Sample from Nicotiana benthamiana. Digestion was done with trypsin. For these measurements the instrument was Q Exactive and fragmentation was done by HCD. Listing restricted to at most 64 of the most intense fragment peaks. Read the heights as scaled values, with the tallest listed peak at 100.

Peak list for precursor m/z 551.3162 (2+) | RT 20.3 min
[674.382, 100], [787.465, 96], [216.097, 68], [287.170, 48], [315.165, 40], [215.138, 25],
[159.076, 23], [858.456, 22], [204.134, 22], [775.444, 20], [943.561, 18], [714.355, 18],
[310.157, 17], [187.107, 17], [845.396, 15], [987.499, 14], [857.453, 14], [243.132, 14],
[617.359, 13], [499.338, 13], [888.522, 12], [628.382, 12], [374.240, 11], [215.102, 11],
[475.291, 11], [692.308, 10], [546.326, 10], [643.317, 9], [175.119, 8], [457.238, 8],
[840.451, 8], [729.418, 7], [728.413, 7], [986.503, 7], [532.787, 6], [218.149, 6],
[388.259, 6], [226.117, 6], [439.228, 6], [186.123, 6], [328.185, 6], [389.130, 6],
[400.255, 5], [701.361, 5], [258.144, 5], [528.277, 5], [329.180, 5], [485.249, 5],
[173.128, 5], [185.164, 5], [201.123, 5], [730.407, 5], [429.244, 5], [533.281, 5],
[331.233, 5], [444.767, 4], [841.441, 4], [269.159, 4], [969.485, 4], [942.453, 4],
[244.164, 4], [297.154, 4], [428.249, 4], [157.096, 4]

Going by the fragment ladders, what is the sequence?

A precursor at m/z 551.3162 with charge 2+ means a neutral mass of 1100.618 Da.

From the C-terminus, the y series, with water plus one proton (19.018) as its origin:
y2 218.149: +199.131 = a gap (could be A + K, in either order)
y3 331.233: +113.084 = L/I
y4 388.259: +57.026 = G
y5 475.291: +87.032 = S
y6 546.326: +71.035 = A
y7 617.359: +71.033 = A
y8 674.382: +57.023 = G
y9 787.465: +113.083 = L/I
y ion 943.561: +156.096 = a gap (could be R, or G + V, in either order)
Step from the last y ion to MH+: 158.06 = a gap (could be A + S, or G + T, in either order)

b series read N-terminus first; origin at a proton (1.007):
b2 159.076: +158.069 = a gap (could be A + S, or G + T, in either order)
b3 216.097: +57.021 = G
b4 315.165: +99.068 = V
b5 428.249: +113.084 = L/I

The steps fix <158.069>GVLGAASGL<199.131>, where a mass stands for residues that they leave open. L is written for L/I.

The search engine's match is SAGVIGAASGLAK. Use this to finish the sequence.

SA accounts for the 158.069 gap (calc. 158.069).
AK accounts for the 199.131 gap (calc. 199.132).
Peptide mass: 1100.619 Da (calculated).

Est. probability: 99%
Peak identities:
* 157.096 = internal GV
* 159.076 = b2
* 201.123 = y2-NH3
* 216.097 = b3
* 218.149 = y2
* 258.144 = internal SGL
* 287.170 = a4
* 297.154 = b4-H2O
* 315.165 = b4
* 329.180 = y8-NH3++
* 331.233 = y3
* 388.259 = y4
* 400.255 = a5
* 428.249 = b5
* 475.291 = y5
* 546.326 = y6
* 617.359 = y7
* 674.382 = y8
* 787.465 = y9
* 943.561 = y11
Probable co-eluting peptide: C[+57.0215]PMAGTFYR (2+), giving y1 175.119, b3 389.130, y3 485.249, y5 643.317, y6 714.355, y7 845.396, y8 942.453